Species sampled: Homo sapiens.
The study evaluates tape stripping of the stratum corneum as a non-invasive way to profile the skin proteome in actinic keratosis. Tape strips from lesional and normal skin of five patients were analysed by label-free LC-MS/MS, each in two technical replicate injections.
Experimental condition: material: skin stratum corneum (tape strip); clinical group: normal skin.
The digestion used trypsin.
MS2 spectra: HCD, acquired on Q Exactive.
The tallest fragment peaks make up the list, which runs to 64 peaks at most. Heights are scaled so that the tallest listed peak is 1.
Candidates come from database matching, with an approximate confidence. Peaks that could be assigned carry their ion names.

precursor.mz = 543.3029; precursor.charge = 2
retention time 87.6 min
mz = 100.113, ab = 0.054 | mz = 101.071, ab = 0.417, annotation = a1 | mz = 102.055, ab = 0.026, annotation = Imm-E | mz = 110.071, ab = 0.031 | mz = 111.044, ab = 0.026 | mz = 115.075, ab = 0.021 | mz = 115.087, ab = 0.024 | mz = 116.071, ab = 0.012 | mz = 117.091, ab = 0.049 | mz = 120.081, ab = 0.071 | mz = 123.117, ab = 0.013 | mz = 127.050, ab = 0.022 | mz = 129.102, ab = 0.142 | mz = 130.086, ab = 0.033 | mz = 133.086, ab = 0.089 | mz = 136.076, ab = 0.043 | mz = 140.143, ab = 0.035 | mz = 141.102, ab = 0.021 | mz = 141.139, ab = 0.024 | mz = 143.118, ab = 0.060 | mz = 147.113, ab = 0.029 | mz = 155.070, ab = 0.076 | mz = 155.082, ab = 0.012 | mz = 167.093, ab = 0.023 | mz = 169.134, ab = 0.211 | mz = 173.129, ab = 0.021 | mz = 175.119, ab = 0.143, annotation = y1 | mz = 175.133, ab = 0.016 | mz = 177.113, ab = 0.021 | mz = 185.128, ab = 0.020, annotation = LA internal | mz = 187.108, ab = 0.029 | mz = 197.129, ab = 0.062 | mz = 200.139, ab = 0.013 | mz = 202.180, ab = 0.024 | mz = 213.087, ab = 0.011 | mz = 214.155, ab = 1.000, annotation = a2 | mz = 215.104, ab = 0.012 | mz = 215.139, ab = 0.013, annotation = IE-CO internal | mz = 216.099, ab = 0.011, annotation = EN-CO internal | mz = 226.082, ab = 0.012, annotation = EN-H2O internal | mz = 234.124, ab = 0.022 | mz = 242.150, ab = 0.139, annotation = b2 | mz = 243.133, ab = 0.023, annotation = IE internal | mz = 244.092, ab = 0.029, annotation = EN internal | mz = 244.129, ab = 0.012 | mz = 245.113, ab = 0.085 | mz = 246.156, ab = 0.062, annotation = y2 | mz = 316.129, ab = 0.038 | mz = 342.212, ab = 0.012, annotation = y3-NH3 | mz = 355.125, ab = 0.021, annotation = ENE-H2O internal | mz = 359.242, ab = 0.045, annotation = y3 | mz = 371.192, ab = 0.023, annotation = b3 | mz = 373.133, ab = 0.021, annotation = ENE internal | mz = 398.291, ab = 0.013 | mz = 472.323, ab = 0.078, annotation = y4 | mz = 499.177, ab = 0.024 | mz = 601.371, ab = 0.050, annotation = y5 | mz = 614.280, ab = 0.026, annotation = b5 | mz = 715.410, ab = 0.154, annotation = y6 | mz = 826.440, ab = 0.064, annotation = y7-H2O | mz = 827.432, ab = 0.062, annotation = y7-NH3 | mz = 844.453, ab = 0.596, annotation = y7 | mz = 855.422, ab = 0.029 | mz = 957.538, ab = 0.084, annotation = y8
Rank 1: [Carbamidomethyl]-AIENELLAR
Chance of being right: 80%